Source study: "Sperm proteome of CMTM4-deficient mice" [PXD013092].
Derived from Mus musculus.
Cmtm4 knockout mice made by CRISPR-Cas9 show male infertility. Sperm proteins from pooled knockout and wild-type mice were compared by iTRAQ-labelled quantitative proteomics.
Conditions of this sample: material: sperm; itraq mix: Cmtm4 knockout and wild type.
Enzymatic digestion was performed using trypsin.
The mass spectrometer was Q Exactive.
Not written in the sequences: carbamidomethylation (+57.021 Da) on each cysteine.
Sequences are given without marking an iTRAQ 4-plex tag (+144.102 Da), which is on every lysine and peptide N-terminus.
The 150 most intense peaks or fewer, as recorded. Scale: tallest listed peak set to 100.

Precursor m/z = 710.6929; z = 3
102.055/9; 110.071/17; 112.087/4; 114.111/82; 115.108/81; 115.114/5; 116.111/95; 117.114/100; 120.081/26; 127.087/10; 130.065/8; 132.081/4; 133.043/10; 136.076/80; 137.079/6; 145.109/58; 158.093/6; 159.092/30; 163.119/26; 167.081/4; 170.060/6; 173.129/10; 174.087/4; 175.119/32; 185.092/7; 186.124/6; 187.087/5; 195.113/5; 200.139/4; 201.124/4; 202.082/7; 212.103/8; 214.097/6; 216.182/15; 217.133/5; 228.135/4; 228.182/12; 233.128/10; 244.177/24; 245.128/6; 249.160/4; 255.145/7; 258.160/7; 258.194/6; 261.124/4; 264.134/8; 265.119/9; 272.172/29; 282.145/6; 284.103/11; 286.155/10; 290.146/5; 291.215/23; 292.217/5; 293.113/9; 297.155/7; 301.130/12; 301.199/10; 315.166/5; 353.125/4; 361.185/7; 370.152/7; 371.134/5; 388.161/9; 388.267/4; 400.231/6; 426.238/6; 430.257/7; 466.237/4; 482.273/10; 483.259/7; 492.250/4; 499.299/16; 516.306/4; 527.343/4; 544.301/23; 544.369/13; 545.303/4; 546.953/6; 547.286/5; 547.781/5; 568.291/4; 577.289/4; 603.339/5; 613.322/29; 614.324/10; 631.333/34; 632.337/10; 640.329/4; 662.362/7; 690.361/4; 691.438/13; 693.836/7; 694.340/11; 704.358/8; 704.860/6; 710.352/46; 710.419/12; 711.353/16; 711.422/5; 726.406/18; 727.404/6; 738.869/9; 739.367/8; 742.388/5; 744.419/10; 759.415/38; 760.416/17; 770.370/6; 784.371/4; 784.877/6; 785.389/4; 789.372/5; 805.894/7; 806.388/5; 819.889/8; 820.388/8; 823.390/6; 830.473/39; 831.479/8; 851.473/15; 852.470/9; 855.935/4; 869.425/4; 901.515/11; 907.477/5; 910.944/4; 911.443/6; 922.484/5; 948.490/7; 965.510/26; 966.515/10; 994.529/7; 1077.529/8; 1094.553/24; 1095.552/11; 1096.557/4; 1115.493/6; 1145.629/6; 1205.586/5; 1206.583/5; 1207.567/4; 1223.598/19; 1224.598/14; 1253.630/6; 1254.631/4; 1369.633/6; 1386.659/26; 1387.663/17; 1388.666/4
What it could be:
1) VWNSIYEENCFKPR (99%)
Modified residues: only the fixed ones
Chemical formula: C91[13C]6H144N24[15N]2O26S
Precursor mass error: -1.8 ppm
Share of listed intensity explained: 64%
Bond coverage: 13 of 13
Protein: ERO1-like protein beta (Ero1b, Q8R2E9)
Position in protein: 198-211
Taxon: Mus musculus
Precursor neutral mass: 2129.057 Da
Residues whose order the peaks leave open: none
Peak annotations:
ion	m/z
immonium E	102.055
immonium R-NH3	112.087
reporter ion	114.111
reporter ion	115.108
reporter ion	115.114
reporter ion	116.111
reporter ion	117.114
immonium F	120.081
immonium C(cam)	133.043
immonium Y	136.076
immonium Y iso1	137.079
intact tag	145.109
y1-NH3	158.093
immonium W	159.092
int. SI-CO	173.129
int. NS-CO	174.087
y1	175.119
int. SI	201.124
int. NS	202.082
a1	216.182
b1	244.177
y2-NH3	255.145
int. YE-CO	265.119
y2	272.172
int. YE	293.113
int. NSI-H2O	297.155
int. WN	301.130
int. NSI	315.166
int. WNS-H2O	370.152
int. WNS	388.161
y5++	426.238
b2	430.257
y6++	483.259
a3	516.306
y3-NH3	527.343
b3	544.301
y3	544.369
b3 iso1	545.303
y7++	547.781
a4	603.339
b4-H2O	613.322
b4-H2O iso1	614.324
b4	631.333
b4 iso1	632.337
y4	691.438
y9++	693.836
y9++ iso1	694.340
b5-H2O	726.406
b5-H2O iso1	727.404
b5	744.419
y5	851.473
y5 iso1	852.470
b6	907.477
y6-NH3	948.490
y6	965.510
y6 iso1	966.515
y7-NH3	1077.529
y7	1094.553
y7 iso1	1095.552
y7 iso2	1096.557
y8-H2O	1205.586
y8-H2O iso1	1206.583
y8	1223.598
y8 iso1	1224.598
y9-NH3	1369.633
y9	1386.659
y9 iso1	1387.663
y9 iso2	1388.666